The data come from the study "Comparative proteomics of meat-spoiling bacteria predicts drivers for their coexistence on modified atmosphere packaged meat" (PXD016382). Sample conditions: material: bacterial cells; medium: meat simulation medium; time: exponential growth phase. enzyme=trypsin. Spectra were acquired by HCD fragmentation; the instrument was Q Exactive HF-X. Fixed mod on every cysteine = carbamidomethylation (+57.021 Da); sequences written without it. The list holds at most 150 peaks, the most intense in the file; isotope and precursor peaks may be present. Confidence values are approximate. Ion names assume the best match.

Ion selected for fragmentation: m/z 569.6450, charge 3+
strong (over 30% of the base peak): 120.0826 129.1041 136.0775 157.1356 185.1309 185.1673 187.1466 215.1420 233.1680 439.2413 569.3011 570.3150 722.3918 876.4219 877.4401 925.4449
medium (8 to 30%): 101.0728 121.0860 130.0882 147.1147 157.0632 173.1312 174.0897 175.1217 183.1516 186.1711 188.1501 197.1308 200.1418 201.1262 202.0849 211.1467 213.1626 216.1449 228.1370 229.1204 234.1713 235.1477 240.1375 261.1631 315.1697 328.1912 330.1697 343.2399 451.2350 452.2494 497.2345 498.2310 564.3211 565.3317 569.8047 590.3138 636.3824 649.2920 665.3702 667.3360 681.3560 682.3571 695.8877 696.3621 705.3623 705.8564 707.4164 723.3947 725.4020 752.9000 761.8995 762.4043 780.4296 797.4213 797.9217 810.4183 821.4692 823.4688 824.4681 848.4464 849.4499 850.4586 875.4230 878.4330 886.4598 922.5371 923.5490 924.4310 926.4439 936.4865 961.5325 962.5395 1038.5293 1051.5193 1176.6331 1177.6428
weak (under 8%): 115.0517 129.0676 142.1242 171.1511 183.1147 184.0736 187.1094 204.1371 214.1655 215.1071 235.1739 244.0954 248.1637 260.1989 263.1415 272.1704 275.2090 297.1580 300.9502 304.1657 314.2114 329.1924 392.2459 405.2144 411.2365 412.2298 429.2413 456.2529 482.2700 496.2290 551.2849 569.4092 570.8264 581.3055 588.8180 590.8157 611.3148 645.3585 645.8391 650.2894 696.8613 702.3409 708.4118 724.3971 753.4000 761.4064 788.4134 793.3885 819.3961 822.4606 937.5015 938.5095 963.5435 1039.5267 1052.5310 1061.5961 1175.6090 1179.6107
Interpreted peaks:
| m/z | ion |
|---|---|
| 175.1217 | y1 |
| 304.1657 | y2 |
| 451.2350 | y3 |
| 564.3211 | y4 |
| 665.3702 | y5 |
| 722.3918 | y6 |
| 821.4692 | y7 |
| 411.2365 | y7++ |
| 936.4865 | y8 |
| 1051.5193 | y9 |
| 1179.6107 | y10 |
| 590.3138 | y10++ |
| 705.3623 | y12++ |
| 761.8995 | y13++ |
| 797.4213 | y14++ |
| 185.1309 | b2 |
| 886.4598 | b8 |
| 581.3055 | y10-H2O++ |
| 696.3621 | y12-H2O++ |
| 752.9000 | y13-H2O++ |
| 788.4134 | y14-H2O++ |
| 157.1356 | a2 |
| 120.0826 | immonium F |
| 121.0860 | immonium F 13C |
| 590.8157 | y10++ 13C |
| 696.8613 | y12-H2O++ 13C |
| 723.3947 | y6 13C |
| 753.4000 | y13-H2O++ 13C |
| 762.4043 | y13++ 13C |
| 797.9217 | y14++ 13C |
| 1052.5310 | y9 13C |
Best match: LAITEKDDVGTLFER, probability 0.99
Mods: none; Calculated mass: 1705.8887 Da; Intensity explained: 23%; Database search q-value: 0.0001; Source protein: Methionyl-tRNA formyltransferase (fmt, A0AAW9KB52); Position in protein: 154-168; Order not fixed by the main ion series: T4-E5
Probable second peptide in the scan: TIVVEIATYK, charge 2, m/z 568.84; its peaks: y1 147.1147, b2 215.1420, b3 314.2114, y4 482.2700, y6 724.3971, y7 823.4688, y8 922.5371